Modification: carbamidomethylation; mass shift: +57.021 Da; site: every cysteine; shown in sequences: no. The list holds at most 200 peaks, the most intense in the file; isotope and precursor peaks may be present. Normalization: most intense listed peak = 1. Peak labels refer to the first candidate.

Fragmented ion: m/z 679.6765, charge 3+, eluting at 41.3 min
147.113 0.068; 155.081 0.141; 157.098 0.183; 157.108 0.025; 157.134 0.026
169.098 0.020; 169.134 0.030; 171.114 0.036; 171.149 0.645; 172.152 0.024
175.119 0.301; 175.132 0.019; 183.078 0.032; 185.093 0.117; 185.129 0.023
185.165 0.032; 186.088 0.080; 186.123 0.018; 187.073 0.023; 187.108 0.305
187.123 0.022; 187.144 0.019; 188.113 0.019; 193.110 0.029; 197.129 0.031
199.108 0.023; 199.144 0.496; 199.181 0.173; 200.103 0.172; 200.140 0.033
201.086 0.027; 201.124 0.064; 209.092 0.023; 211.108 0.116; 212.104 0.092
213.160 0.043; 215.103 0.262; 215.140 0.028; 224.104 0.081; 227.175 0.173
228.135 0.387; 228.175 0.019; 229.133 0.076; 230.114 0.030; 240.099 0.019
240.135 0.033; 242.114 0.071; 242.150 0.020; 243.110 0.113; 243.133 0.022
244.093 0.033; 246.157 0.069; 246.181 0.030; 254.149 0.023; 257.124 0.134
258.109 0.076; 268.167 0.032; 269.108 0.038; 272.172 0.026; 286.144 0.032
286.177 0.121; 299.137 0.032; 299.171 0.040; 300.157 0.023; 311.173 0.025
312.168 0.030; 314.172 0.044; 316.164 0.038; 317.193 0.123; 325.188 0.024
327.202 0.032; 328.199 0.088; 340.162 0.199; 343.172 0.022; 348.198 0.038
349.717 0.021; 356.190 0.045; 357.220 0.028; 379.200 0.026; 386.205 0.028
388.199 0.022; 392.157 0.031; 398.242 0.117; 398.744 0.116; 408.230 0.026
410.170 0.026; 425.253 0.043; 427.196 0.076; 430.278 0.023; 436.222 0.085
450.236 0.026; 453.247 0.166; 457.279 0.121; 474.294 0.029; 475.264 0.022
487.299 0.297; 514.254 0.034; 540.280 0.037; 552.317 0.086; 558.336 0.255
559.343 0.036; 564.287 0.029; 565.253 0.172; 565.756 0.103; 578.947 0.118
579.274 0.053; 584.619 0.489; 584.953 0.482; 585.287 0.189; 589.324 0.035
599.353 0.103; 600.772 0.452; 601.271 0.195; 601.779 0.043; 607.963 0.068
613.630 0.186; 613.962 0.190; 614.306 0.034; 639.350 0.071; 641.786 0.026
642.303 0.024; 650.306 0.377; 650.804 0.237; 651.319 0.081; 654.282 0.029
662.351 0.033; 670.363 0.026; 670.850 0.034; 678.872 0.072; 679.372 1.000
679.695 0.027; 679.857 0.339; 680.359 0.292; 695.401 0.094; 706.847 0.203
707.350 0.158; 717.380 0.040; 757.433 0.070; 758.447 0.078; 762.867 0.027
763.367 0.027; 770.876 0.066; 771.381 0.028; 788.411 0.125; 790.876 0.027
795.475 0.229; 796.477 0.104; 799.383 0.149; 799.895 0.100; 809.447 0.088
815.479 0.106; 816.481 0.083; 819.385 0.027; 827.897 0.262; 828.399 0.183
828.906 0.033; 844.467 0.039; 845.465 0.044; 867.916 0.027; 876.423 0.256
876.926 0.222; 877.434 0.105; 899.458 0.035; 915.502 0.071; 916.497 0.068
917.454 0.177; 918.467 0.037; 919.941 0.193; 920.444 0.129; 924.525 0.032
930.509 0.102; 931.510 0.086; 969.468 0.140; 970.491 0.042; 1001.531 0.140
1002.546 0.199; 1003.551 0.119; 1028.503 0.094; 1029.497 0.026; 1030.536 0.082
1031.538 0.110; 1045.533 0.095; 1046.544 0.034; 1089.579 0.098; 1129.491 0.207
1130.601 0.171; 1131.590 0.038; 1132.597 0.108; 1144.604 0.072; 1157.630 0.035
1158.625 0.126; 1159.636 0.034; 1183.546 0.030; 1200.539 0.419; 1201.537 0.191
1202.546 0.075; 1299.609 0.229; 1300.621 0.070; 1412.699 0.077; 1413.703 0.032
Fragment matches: 171.149 is a2 | 199.144 is b2 | 584.619 is y17^3 | 584.953 is y17^3 isotope | 600.772 is y11^2 | 1200.539 is y11 | 650.306 is y12^2 | 187.108 is internal VS | 175.119 is y1 | 487.299 is y5 | 827.897 is y16^2 | 876.423 is y17^2 | 558.336 is y6 | 650.804 is y12^2 isotope | 1299.609 is y12 | 876.926 is y17^2 isotope | 1129.491 is y10 | 706.847 is y13^2 | 340.162 is internal PGGQ | 601.271 is y11^2 isotope | 919.941 is y18^2 | 1201.537 is y11 isotope | 613.962 is y18^3 isotope | 585.287 is y17^3 2nd isotope | 613.630 is y18^3 | 157.098 is internal SP-28 | 828.399 is y16^2 isotope | 565.253 is y10^2 | 453.247 is internal PGGQL | 707.350 is y13^2 isotope | 799.383 is y15^2 | 155.081 is internal PG | 969.468 is y9 | 920.444 is y18^2 isotope | 317.193 is y3 | 286.177 is b3 | 185.093 is internal SP | 398.242 is internal GQLV | 243.110 is internal GGQ | 877.434 is y17^2 2nd isotope | 565.756 is y10^2 isotope | 695.401 is y7 | 212.104 is internal PGG | 809.447 is y8 | 552.317 is internal PGGQLV | 224.104 is internal SPG-18 | 186.088 is internal GQ | 1412.699 is y13 | 229.133 is y2-17 | 1202.546 is y11 2nd isotope | 242.114 is internal SPG | 1300.621 is y12 isotope | 246.157 is y2 | 770.876 is y14^2 | 356.190 is internal GGQL | 213.160 is internal LV | 299.171 is internal GQL | 348.198 is y7^2 | 559.343 is y6 isotope | 171.114 is internal VA | 828.906 is y16^2 2nd isotope | 268.167 is b3-18 | 299.137 is internal SPGG | 185.165 is internal LV-28 | 1413.703 is y13 isotope | 771.381 is y14^2 isotope | 790.876 is y15-17^2 | 819.385 is y16-17^2 | 867.916 is y17-17^2 | 641.786 is y12-17^2 | 157.134 is internal LA-28 | 157.108 is y1-18 | 172.152 is a2 isotope | 185.129 is internal LA | 430.278 is y4 | 242.150 is internal QL | 169.098 is internal VS-18 | 188.113 is internal VS isotope
Best hit: VVSPGGQLVACCNHAGLAAR [firm, 99%]
Modified residues: only the fixed ones | Theoretical neutral mass: 2036.0044 Da | Precursor error: +1.6 ppm | Share of listed intensity explained: 55% | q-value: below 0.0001 | Taxon: Myxococcus xanthus | Precursor neutral mass: 2036.008 Da | Order taken from the database: none
Another precursor seems to contribute: DVVQEAQDVEVK/2 at m/z 679.84, with 147.113 is y1 | 215.103 is b2 | 246.181 is y2 | 314.172 is b3 | 474.294 is y4 | 717.380 is y6 | 788.411 is y7 | 917.454 is y8

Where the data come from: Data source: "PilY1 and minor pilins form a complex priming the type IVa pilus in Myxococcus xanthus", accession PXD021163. The sample analysed here came from Myxococcus xanthus DK 1622. Experimental condition: strain: DK1622 derivative. Cleaved with trypsin. Spectra were acquired on Q Exactive.